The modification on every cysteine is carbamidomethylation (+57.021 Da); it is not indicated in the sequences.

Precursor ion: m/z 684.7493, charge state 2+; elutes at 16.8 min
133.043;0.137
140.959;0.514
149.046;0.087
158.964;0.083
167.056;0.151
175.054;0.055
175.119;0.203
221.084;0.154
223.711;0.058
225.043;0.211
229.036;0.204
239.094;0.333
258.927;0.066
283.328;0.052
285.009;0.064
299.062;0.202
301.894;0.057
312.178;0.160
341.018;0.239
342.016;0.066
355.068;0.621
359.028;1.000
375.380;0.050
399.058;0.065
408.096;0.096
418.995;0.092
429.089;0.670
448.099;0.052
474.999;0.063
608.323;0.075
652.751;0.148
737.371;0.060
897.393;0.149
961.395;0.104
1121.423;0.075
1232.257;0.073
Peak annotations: 175.119 [y1]; 312.178 [y2]; 897.393 [y7-64]; 652.751 [prec-64^2+]; 133.043 [a1]; 961.395 [y7]; 408.096 [b3]; 1121.423 [y8]; 608.323 [y5-64]; 737.371 [y6-64]
Candidate: CSCCEM(+15.99)NVHR
P(correct): 90%
Monoisotopic mass: 1367.4839 Da; Error: +0.1 ppm; Explained intensity: 19%; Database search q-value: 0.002; Precursor neutral mass: 1367.484 Da

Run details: Sample organism: Homo sapiens. Conditions of this sample: material: frontal cortex; clinical group: Alzheimer's disease. Cleaved with trypsin. Spectra from Orbitrap Eclipse, fragmentation method HCD.